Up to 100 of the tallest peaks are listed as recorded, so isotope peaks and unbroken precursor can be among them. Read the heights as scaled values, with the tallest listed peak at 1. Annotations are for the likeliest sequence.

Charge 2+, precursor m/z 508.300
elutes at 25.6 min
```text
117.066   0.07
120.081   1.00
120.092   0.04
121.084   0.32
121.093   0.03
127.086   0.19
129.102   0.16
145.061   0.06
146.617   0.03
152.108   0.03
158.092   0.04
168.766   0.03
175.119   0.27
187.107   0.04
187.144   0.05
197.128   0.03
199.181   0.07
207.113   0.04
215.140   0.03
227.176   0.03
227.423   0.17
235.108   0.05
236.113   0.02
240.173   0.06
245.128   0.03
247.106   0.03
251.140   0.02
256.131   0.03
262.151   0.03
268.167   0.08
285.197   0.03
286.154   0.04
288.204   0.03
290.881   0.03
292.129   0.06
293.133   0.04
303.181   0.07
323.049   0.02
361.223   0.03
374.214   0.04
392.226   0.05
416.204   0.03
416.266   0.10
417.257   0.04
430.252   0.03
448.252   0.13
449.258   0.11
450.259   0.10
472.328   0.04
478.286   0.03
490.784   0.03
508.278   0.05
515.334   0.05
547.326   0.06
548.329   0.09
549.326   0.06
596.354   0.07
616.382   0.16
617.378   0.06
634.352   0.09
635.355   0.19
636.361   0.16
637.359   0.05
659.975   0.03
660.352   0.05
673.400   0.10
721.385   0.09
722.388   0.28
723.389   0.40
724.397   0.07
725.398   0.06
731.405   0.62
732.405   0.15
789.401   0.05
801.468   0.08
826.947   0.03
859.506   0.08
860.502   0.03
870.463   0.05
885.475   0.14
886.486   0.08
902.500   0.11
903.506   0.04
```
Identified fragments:
y1 175.119
y2 303.181
y3 416.266
y4 515.334
y5 616.382
y6 731.405
y7 902.500
b2 285.197
b4++ 251.140
y1-NH3 158.092
y2-NH3 286.154
y7-NH3 885.475
b2-NH3 268.167
y6 isotope 732.405
y7-NH3 isotope 886.486
y7 isotope 903.506
Putative peptide: IK(carb)DTVLQR
Match probability: 60%
Not ruled out: (carb)-IKDTVLQR [25%]
Positional isomers that this scan does not fully resolve.
Protein: Trifunctional purine biosynthetic protein adenosine-3 (GART, P22102)
Location: 250-257

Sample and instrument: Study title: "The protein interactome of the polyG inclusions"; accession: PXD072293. The sample was obtained from Homo sapiens. Sample details: strain: HEK293T; material: cells; genotype: nuclear polyG-EGFP overexpression; treatment: transfection with polyG-EGFP plasmid; time: 48 hours post transfection; extract: purified sarcosyl-insoluble inclusion fraction. Proteolytic enzyme: trypsin. Spectra were recorded on timsTOF Pro using HCD fragmentation.